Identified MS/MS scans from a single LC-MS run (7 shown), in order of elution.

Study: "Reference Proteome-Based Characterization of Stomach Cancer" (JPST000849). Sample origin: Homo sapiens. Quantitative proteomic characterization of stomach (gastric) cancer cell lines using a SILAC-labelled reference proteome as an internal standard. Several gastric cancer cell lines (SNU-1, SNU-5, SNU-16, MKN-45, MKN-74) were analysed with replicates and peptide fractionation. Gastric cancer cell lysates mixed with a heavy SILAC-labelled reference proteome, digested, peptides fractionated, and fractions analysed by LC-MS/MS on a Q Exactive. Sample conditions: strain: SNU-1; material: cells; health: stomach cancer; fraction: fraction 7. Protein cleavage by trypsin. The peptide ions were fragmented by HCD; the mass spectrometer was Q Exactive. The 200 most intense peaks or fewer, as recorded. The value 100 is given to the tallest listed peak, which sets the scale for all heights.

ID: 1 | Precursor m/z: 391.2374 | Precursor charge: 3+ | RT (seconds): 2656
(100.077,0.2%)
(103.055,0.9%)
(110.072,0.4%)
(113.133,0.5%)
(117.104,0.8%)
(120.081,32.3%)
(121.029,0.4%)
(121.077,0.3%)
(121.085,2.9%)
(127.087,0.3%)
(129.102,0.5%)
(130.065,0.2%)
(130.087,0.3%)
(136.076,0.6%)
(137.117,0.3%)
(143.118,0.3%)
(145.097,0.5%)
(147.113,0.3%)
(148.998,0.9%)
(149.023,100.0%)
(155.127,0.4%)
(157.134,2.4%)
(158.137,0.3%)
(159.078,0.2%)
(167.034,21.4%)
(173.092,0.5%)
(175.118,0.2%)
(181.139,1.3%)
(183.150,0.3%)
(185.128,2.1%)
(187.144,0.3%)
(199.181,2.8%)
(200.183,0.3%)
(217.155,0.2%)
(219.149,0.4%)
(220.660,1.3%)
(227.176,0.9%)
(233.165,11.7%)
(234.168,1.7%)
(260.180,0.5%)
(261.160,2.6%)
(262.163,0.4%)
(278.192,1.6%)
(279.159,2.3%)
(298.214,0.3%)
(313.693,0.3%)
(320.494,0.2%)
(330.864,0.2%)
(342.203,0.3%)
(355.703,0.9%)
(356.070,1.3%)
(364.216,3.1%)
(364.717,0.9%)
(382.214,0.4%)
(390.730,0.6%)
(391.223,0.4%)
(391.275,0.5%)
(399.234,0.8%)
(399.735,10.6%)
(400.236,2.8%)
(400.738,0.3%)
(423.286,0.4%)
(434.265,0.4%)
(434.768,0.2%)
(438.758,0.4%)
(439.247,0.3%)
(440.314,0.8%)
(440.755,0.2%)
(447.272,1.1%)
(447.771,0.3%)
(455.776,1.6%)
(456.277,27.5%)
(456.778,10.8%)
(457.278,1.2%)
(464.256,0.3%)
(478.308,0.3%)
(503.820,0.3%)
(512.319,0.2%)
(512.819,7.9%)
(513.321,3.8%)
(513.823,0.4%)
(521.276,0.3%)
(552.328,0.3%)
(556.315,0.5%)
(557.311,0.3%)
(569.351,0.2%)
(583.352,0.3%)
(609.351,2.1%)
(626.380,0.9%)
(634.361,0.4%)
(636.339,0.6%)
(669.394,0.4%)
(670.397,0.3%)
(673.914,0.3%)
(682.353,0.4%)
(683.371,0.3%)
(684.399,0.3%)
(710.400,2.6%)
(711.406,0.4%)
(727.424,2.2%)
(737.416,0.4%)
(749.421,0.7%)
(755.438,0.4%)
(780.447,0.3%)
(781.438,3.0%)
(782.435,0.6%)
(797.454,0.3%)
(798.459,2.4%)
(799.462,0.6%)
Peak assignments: 120.081 (imm. F), 121.085 (imm. F 13C), 145.097 (internal-AT-CO), 157.134 (internal-IA-CO), 158.137 (internal-IA-CO 13C), 159.078 (internal-TG), 173.092 (internal-AT), 181.139 (y1), 185.128 (internal-IA), 199.181 (internal-LI-CO), 200.183 (internal-LI-CO 13C), 220.660 (y3^2), 227.176 (internal-LI), 233.165 (a2), 234.168 (a2 13C), 260.180 (y2-H2O), 261.160 (b2), 262.163 (b2 13C), 278.192 (y2), 298.214 (internal-LIA), 313.693 (y5^2), 355.703 (y6-NH3^2), 364.216 (y6^2), 364.717 (y6^2 13C), 399.735 (y7^2), 400.236 (y7^2 13C), 400.738 (y7^2 13C2), 423.286 (y3-NH3), 438.758 (b8-H2O^2), 439.247 (b8-NH3^2), 440.314 (y3), 447.272 (y8-H2O^2), 447.771 (y8-H2O^2 13C), 456.277 (y8^2), 456.778 (y8^2 13C), 457.278 (y8^2 13C2), 512.819 (y9^2), 513.321 (y9^2 13C), 513.823 (y9^2 13C2), 552.328 (y4-NH3), 569.351 (y4), 609.351 (y5-NH3), 626.380 (y5), 710.400 (y6-NH3), 711.406 (y6-NH3 13C), 727.424 (y6), 780.447 (y7-H2O), 781.438 (y7-NH3), 782.435 (y7-NH3 13C), 798.459 (y7), 799.462 (y7 13C)
ID: FLIATGER(+6.02)PR(+6.02), 99%
Source protein: Thioredoxin reductase 1, cytoplasmic (TXNRD1, Q16881); Location: 307-316; Precursor neutral mass: 1170.690 Da; Order not shown by the fragments: none

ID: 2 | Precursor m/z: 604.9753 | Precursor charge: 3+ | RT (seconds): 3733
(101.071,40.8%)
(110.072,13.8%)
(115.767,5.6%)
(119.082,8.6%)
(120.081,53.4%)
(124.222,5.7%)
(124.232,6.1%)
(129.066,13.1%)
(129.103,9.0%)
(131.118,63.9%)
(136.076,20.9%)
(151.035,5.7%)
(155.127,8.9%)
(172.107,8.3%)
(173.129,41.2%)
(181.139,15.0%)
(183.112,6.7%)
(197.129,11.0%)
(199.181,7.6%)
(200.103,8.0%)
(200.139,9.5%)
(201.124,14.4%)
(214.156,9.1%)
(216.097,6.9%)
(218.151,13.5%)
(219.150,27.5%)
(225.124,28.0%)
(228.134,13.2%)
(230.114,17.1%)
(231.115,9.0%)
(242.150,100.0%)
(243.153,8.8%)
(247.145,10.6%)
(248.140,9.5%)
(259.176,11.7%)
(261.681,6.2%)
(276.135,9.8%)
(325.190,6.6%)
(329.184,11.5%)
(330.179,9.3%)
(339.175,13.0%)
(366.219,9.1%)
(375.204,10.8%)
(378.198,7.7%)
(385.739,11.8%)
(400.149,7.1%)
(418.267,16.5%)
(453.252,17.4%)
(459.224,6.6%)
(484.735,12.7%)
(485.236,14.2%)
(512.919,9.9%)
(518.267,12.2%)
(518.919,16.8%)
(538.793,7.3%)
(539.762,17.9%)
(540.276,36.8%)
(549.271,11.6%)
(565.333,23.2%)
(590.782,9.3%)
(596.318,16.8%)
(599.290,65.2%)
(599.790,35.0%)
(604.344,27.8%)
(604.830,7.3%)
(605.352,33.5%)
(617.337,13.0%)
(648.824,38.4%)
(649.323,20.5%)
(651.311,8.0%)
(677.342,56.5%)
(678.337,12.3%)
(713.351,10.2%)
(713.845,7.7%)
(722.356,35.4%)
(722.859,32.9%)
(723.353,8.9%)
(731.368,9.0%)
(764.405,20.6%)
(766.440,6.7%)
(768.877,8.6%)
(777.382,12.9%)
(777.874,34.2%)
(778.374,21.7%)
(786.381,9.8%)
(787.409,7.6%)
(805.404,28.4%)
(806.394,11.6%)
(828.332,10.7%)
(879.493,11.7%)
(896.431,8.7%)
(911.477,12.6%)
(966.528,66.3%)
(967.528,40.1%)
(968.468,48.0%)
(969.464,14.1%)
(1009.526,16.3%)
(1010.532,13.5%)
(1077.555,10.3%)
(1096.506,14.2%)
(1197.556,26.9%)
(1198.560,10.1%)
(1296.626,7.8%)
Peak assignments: 101.071 (a2), 110.072 (imm. H), 120.081 (imm. F), 129.066 (b2), 136.076 (imm. Y), 173.129 (internal-VT-CO), 181.139 (y1), 183.112 (internal-VT-H2O), 201.124 (internal-VT), 214.156 (a3), 219.150 (internal-FV-CO), 230.114 (internal-TQ), 242.150 (b3), 243.153 (b3 13C), 247.145 (internal-FV), 248.140 (internal-QF-CO), 276.135 (internal-QF), 329.184 (internal-VTQ), 339.175 (y6^2), 366.219 (y3), 375.204 (internal-QFV), 453.252 (y4), 484.735 (y8^2), 485.236 (y8^2 13C), 539.762 (y9-H2O^2), 540.276 (y5), 590.782 (y10-NH3^2), 599.290 (y10^2), 599.790 (y10^2 13C), 648.824 (y11^2), 649.323 (y11^2 13C), 677.342 (y6), 713.351 (y12-H2O^2), 722.356 (y12^2), 722.859 (y12^2 13C), 777.382 (y13-H2O^2), 777.874 (y13-NH3^2), 778.374 (y13-NH3^2 13C), 786.381 (y13^2), 805.404 (y7), 968.468 (y8), 969.464 (y8 13C), 1197.556 (y10), 1198.560 (y10 13C), 1296.626 (y11)
ID: GAIQFVTQYQHSSGQR(+6.02), 99%
Source protein: Protein transport protein Sec23A (SEC23A, Q15436); Location: 477-492; Precursor neutral mass: 1811.904 Da; Order not shown by the fragments: G1-A2, T7-Q8, G14-Q15

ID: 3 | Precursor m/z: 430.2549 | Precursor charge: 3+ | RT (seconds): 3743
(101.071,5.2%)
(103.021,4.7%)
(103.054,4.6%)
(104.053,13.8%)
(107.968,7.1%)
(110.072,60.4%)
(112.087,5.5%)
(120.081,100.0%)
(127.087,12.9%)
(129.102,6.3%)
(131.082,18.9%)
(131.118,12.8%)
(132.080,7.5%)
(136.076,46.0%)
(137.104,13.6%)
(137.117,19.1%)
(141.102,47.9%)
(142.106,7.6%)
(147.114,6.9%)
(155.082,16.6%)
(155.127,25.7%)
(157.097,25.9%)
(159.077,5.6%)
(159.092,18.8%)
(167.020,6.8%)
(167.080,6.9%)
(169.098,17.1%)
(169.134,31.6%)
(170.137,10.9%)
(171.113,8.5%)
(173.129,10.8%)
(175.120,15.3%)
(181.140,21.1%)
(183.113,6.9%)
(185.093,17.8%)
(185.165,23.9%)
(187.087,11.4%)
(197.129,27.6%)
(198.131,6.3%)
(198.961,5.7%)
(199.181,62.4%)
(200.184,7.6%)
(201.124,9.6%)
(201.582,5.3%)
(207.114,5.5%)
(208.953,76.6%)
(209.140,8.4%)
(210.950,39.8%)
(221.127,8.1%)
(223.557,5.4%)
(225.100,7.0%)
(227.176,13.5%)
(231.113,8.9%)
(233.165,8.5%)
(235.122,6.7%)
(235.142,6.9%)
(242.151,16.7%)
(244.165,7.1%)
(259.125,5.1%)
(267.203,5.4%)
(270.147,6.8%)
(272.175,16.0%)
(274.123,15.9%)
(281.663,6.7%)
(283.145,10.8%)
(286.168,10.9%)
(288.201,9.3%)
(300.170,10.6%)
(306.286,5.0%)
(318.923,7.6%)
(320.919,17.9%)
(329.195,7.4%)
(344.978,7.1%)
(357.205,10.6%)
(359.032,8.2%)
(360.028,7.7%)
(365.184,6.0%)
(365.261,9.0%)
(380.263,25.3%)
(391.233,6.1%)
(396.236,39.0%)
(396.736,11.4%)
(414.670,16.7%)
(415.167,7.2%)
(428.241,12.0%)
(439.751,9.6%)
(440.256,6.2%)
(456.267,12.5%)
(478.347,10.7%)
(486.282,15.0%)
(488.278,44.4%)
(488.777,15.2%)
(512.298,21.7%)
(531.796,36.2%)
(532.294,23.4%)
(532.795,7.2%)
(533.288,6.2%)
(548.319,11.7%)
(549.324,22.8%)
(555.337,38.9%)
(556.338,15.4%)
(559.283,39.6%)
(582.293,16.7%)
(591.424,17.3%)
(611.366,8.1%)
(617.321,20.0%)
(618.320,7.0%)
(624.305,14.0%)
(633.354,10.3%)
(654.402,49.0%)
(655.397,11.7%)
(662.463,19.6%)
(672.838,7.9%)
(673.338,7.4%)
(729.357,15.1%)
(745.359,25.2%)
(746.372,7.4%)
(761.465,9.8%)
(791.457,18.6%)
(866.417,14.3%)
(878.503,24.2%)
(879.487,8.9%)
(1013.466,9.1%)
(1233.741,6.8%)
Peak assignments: 101.071 (imm. Q), 110.072 (imm. H), 120.081 (imm. F), 181.140 (y1), 199.181 (a2), 200.184 (a2 13C), 227.176 (b2), 396.236 (y6^2), 396.736 (y6^2 13C), 439.751 (y7^2), 440.256 (y7^2 13C), 456.267 (y3), 488.278 (y8^2), 488.777 (y8^2 13C), 531.796 (y9^2), 532.294 (y9^2 13C), 532.795 (y9^2 13C2), 555.337 (y4), 556.338 (y4 13C), 654.402 (y5), 791.457 (y6), 878.503 (y7)
ID: LLSPSHVVQFR(+6.02), 99%
Source protein: Polynucleotide 5'-hydroxyl-kinase NOL9 (NOL9, Q5SY16); Location: 425-435; Precursor neutral mass: 1287.743 Da; Order not shown by the fragments: Q9-F10

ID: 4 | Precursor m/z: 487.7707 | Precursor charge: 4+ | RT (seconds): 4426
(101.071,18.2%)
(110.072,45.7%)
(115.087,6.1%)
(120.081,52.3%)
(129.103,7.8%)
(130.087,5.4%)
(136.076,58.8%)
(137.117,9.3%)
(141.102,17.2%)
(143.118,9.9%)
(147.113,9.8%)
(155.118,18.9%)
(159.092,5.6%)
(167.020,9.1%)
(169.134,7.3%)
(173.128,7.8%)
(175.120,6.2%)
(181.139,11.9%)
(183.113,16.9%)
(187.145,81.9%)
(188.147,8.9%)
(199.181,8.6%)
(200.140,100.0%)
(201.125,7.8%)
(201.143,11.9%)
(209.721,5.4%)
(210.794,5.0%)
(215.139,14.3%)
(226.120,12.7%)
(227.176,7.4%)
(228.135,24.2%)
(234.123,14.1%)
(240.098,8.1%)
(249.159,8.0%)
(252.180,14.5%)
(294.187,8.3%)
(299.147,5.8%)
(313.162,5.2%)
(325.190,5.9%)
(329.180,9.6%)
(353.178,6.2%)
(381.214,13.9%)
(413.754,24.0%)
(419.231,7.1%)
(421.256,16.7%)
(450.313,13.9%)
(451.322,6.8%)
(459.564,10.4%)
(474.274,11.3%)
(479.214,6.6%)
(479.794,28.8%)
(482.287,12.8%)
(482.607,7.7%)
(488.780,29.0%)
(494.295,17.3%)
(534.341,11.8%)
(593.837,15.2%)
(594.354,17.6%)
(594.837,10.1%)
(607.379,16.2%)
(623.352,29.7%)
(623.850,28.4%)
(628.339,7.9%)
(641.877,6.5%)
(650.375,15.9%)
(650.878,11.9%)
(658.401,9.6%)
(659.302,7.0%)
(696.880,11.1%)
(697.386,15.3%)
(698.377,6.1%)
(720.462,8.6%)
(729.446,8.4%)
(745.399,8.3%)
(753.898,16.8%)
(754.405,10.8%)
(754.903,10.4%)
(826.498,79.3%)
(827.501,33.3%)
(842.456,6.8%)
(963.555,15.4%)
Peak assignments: 101.071 (imm. Q), 110.072 (imm. H), 120.081 (imm. F), 181.139 (y1), 187.145 (internal-IT-CO), 188.147 (internal-IT-CO 13C), 200.140 (a2), 201.143 (a2 13C), 215.139 (internal-IT), 226.120 (internal-PQ), 228.135 (b2), 294.187 (y5^2), 329.180 (b3), 413.754 (y8^2), 450.313 (y4), 482.287 (y9^2), 623.352 (y12^2), 623.850 (y12^2 13C), 658.401 (y6), 696.880 (y13^2), 697.386 (y13^2 13C), 729.446 (y7), 745.399 (y14-NH3^2), 753.898 (y14^2), 754.405 (y14^2 13C), 754.903 (y14^2 13C2), 826.498 (y8), 827.501 (y8 13C), 963.555 (y9)
ID: NITLNFGPQHPAAHGVLR(+6.02), 99%
Source protein: NADH dehydrogenase [ubiquinone] iron-sulfur protein 2, mitochondrial (NDUFS2, O75306); Location: 79-96; Precursor neutral mass: 1947.054 Da; Order not shown by the fragments: N1-I2, G7-Q9, G15-L17

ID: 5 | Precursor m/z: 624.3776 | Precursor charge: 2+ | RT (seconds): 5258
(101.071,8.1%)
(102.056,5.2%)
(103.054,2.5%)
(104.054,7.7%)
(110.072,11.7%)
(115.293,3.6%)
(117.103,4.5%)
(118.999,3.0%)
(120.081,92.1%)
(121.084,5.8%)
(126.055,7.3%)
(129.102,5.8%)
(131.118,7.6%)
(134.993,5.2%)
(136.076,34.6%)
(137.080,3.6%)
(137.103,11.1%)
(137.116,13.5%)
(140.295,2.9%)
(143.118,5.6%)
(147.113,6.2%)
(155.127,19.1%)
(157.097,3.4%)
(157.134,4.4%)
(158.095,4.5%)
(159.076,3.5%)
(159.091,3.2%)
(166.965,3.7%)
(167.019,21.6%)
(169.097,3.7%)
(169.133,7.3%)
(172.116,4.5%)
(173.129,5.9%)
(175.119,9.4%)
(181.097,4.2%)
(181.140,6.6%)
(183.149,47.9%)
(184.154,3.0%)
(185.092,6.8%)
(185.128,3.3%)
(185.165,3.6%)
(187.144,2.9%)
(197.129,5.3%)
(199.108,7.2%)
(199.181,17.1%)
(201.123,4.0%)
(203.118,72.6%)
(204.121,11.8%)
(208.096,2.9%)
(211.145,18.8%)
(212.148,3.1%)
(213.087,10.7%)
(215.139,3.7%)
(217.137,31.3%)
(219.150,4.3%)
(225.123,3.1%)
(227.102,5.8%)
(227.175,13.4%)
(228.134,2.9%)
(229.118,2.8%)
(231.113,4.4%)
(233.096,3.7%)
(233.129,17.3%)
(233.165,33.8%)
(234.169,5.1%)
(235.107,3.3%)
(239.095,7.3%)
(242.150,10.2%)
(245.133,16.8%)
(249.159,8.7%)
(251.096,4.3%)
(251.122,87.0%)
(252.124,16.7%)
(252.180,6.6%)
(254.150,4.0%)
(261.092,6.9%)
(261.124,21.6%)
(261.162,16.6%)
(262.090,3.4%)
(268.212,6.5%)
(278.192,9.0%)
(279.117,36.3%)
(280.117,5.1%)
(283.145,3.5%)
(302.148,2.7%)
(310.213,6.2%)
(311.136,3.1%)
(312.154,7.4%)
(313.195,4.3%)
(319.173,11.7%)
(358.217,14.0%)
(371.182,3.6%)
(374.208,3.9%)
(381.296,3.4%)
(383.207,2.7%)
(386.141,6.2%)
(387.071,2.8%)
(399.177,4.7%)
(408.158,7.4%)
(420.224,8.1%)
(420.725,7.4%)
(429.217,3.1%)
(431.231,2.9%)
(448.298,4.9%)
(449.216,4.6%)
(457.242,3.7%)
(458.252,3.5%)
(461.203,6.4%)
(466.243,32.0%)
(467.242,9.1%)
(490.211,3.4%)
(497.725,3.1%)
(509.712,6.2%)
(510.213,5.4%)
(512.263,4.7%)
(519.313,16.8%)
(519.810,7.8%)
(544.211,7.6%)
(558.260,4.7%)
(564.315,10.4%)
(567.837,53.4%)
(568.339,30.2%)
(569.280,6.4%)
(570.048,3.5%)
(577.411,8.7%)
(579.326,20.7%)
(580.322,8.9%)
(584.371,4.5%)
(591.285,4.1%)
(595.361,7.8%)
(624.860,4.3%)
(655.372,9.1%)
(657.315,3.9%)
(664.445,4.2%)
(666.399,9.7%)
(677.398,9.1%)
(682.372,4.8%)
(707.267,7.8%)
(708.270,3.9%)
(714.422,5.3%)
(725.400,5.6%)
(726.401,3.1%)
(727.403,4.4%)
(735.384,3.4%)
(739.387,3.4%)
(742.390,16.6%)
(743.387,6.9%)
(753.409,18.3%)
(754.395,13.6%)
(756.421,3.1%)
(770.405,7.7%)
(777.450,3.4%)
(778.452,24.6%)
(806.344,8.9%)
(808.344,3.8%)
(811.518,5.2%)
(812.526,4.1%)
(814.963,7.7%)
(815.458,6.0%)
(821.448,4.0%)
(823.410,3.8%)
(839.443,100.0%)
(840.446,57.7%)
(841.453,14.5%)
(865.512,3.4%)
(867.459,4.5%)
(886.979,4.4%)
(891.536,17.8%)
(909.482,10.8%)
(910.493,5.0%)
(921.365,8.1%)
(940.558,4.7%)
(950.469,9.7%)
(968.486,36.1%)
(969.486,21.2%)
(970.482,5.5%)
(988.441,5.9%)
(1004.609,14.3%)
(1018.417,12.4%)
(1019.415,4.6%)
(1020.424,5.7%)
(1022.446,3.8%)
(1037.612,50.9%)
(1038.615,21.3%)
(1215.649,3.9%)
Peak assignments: 102.056 (imm. E), 120.081 (imm. F), 121.084 (imm. F 13C), 137.116 (y1-H2O), 155.127 (y1), 183.149 (a2), 184.154 (a2 13C), 211.145 (b2), 212.148 (b2 13C), 268.212 (y2), 310.213 (internal-PVI), 381.296 (y3), 431.231 (internal-FSPV), 461.203 (internal-PEFS), 519.313 (y9^2), 519.810 (y9^2 13C), 558.260 (internal-PPEFS), 567.837 (y10^2), 568.339 (y10^2 13C), 577.411 (y5), 664.445 (y6), 811.518 (y7), 812.526 (y7 13C), 867.459 (b8), 940.558 (y8), 1037.612 (y9), 1038.615 (y9 13C)
ID: LPPEFSPVIIK(+8.01), 99%
Source protein: Constitutive coactivator of PPAR-gamma-like protein 1 (FAM120A, Q9NZB2); Location: 633-643; Precursor neutral mass: 1246.741 Da; Order not shown by the fragments: P7-V8

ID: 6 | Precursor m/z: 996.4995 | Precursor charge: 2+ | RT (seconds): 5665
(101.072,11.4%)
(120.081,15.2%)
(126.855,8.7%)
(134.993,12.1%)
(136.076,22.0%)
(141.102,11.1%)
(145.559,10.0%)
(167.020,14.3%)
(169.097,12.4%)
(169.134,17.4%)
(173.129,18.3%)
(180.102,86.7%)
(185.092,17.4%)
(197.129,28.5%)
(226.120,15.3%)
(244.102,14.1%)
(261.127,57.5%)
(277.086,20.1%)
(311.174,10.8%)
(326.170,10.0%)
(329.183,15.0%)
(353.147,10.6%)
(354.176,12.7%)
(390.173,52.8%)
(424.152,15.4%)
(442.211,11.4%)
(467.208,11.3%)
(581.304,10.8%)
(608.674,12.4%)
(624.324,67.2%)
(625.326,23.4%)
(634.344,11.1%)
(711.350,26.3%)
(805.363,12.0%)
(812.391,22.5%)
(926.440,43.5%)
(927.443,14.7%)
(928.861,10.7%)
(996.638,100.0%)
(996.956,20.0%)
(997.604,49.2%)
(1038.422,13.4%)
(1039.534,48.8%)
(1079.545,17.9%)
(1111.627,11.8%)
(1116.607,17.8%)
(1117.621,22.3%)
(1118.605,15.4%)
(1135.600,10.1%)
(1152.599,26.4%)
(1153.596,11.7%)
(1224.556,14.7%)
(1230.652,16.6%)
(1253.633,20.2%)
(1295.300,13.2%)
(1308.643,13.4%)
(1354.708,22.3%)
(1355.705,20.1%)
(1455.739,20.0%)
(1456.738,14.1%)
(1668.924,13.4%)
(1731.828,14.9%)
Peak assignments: 120.081 (imm. F), 197.129 (b2-CH4SO), 261.127 (b2), 326.170 (b3-CH4SO), 329.183 (internal-LNT), 390.173 (b3), 424.152 (internal-M(+15.99)EF), 624.324 (y5), 625.326 (y5 13C), 711.350 (y6), 812.391 (y7), 926.440 (y8), 927.443 (y8 13C), 1039.534 (y9), 1135.600 (y10-NH3), 1152.599 (y10), 1153.596 (y10 13C), 1253.633 (y11), 1354.708 (y12), 1355.705 (y12 13C), 1455.739 (y13), 1456.738 (y13 13C), 1731.828 (y15)
ID: IM(+15.99)EFTTTLLNTSPEGWK(+8.01), 99%
Source protein: DNA-dependent protein kinase catalytic subunit (PRKDC, P78527); Location: 1341-1357; Precursor neutral mass: 1990.984 Da; Order not shown by the fragments: I1-M2, P13-K17

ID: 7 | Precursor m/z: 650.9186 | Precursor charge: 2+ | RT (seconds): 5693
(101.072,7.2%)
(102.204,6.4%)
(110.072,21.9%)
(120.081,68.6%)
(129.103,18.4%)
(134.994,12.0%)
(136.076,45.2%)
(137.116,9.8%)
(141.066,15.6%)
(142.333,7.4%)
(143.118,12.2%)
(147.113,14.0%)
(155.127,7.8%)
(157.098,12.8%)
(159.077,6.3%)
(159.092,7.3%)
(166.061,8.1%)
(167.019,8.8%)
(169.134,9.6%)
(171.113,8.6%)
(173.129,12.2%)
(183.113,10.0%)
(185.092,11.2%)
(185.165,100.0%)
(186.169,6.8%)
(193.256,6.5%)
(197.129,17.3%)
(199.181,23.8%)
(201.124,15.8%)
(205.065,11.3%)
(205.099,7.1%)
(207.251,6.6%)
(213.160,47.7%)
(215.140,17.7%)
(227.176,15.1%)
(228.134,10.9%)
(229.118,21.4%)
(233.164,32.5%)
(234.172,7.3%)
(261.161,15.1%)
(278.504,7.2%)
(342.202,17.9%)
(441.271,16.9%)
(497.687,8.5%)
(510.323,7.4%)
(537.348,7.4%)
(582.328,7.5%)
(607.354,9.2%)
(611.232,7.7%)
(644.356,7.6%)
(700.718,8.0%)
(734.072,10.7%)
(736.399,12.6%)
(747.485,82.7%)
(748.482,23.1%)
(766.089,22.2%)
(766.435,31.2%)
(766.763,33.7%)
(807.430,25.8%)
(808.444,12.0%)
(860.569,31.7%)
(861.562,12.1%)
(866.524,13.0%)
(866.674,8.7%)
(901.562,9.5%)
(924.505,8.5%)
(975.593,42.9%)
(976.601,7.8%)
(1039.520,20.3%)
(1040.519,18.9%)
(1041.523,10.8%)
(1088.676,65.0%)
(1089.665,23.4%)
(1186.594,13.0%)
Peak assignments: 185.165 (a2), 186.169 (a2 13C), 213.160 (b2), 342.202 (internal-ILD), 441.271 (b4), 537.348 (y5), 747.485 (y7), 748.482 (y7 13C), 860.569 (y8), 975.593 (y9), 976.601 (y9 13C), 1088.676 (y10)
ID: VILDLPLVIGSR(+6.02), 85%; alternatively something else, 15%
Source protein: Thioredoxin-interacting protein (TXNIP, Q9H3M7); Location: 288-299; Precursor neutral mass: 1299.823 Da; Order not shown by the fragments: V1-I2, P6-L7, V8-R12